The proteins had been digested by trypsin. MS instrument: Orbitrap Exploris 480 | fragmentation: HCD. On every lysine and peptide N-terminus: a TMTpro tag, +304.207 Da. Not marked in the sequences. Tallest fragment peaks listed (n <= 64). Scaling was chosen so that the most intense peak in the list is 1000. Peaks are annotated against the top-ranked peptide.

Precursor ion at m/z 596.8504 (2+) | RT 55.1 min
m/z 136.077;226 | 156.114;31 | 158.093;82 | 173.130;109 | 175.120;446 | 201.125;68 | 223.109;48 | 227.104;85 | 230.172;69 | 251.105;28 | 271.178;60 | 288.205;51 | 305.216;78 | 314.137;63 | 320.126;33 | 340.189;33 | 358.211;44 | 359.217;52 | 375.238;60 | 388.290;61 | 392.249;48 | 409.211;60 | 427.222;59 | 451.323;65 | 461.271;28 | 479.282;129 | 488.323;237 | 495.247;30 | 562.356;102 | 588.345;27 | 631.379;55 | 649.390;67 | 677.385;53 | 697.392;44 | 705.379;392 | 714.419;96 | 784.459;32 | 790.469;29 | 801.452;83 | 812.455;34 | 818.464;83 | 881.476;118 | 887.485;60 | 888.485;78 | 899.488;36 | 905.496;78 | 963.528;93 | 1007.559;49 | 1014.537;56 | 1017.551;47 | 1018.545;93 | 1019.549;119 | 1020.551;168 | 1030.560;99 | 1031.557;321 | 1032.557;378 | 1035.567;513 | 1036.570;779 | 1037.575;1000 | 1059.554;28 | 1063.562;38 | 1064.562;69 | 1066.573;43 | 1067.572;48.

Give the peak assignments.
158.09 y1-NH3
175.12 y1
271.18 y2-NH3
288.21 y2
305.22 cleaved tag
314.14 int SPE
340.19 int PEI
358.21 y3-NH3
375.24 y3
392.25 b1
427.22 int SPEI
461.27 b2-H2O
479.28 b2
488.32 y4
677.39 a4
697.39 y6-NH3
705.38 b4
714.42 y6
790.47 a5
801.45 y7
818.46 b5
887.49 b6-H2O
905.50 b6

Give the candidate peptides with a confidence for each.
SSPEISLR
Confidence in the match: 99%

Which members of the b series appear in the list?
b1, b2, b4, b5 and b6.

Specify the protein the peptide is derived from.
Bridge-like lipid transfer protein family member 3B (Bltp3b, A2RSJ4), residues 1249 to 1256.